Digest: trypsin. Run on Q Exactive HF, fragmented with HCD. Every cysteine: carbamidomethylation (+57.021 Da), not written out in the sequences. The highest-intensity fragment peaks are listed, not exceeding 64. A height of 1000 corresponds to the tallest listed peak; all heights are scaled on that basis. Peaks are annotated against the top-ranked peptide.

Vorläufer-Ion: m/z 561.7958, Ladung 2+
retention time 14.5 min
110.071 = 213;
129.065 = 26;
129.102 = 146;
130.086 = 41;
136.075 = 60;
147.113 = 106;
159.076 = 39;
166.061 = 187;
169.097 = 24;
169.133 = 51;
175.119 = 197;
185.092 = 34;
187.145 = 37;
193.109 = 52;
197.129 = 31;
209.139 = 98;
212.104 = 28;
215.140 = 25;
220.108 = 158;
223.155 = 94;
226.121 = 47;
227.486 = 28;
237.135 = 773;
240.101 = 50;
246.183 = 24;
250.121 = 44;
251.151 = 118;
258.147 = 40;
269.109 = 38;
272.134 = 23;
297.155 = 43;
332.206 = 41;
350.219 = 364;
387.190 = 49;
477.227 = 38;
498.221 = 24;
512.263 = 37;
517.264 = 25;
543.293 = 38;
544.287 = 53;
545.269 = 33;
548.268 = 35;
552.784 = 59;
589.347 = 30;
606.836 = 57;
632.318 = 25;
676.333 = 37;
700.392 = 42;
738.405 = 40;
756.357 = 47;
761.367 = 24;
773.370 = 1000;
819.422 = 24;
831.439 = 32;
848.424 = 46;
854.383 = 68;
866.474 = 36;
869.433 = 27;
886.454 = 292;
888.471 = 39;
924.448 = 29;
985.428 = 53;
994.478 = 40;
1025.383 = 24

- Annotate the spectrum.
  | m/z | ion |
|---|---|
| 773.370 | y7 |
| 237.135 | b2 |
| 350.219 | b3 |
| 886.454 | y8 |
| 110.071 | imm H |
| 175.119 | y1 |
| 251.151 | internal-HL |
| 209.139 | a2 |
| 223.155 | internal-HL-28 |
| 552.784 | precursor-18^2 |
| 387.190 | y7^2 |
| 226.121 | internal-PQ |
| 756.357 | y7-17 |
| 297.155 | internal-PQA |
| 332.206 | b3-18 |
| 477.227 | y4 |
| 512.263 | y9^2 |
| 548.268 | y5 |
| 869.433 | y8-17 |

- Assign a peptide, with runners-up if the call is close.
  VHLPQAAACR (high)

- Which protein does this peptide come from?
  Epiplakin 1 (EPPK1, A0A3Q1LMV9), residues 1371 to 1380.